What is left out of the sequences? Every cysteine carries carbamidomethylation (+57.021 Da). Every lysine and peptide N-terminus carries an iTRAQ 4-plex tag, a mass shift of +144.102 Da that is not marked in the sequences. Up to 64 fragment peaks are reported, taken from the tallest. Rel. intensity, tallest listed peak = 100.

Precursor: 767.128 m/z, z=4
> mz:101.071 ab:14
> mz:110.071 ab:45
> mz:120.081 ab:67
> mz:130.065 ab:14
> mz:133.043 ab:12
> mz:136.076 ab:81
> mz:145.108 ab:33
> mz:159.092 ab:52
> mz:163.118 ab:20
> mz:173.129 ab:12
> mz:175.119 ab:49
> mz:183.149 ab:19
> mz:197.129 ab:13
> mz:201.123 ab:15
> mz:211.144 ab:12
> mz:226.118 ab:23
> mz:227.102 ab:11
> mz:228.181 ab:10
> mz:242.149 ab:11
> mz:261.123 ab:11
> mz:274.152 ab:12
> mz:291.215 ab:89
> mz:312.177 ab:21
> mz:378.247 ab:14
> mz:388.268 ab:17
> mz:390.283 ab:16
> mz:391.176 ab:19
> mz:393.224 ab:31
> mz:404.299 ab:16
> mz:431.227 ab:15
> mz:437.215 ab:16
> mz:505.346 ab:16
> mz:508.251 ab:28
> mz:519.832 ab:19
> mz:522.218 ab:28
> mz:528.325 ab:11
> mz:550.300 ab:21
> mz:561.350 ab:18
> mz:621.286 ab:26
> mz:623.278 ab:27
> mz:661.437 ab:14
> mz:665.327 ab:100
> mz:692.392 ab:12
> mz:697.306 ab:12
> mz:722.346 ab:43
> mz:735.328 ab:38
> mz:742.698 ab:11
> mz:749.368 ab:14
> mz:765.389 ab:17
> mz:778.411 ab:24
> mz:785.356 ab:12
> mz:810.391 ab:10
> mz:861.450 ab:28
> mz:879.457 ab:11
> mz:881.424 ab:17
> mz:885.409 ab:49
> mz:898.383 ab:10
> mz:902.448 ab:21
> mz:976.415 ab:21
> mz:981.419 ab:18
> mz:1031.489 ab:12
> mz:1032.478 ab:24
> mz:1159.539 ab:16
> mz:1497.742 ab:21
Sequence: MDMVNYTIQSLQPQLQEHSVQFER
Est. probability: 99%
Molecular formula: C130[13C]3H209N36[15N]O42S2; Matched intensity: 38%; Protein: T-complex protein 11 (Tcp11, Q01755); Location: 268-291; Neutral mass: 3064.483 Da; Residues whose order the peaks leave open: M1-D2, T7-Q12, P13-L15, S19-Q21, F22-E23
Peak labels: immonium Y = 136.076; immonium F = 120.081; y1 = 175.119; immonium H = 110.071; b5 = 735.328; tag ion = 145.108; int(LQEH) = 508.251; b3 = 522.218; b4 = 621.286; y3++ = 226.118; y7 = 902.448; y12 = 1497.742; b2 = 391.176; b7-H2O = 981.419; y6 = 765.389; y9 = 1159.539; y12++ = 749.368; immonium Q = 101.071; y8 = 1031.489; b6 = 898.383

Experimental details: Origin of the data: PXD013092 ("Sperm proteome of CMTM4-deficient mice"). This sample is of Mus musculus origin. Experimental condition: material: sperm; itraq mix: Cmtm4 knockout and wild type. Proteolytic enzyme: trypsin. Measurements were performed with Q Exactive as the instrument.